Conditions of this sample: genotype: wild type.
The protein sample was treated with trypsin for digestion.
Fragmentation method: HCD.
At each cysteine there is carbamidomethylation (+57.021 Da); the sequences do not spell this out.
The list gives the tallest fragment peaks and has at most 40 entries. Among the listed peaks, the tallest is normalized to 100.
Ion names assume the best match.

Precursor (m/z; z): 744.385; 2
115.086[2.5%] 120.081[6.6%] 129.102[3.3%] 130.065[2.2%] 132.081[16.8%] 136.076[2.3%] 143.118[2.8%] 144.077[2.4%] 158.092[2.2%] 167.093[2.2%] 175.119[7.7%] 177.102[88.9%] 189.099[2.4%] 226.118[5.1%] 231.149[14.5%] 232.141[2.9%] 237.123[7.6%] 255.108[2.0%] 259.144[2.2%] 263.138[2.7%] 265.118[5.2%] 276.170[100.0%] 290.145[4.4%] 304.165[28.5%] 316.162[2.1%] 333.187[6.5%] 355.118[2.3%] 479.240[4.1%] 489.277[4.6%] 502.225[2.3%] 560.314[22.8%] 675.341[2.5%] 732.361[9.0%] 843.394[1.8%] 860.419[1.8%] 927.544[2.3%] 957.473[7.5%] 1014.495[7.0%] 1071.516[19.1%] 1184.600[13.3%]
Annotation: no assignments
Shortlist: no confident match
Neutral mass: 1486.755 Da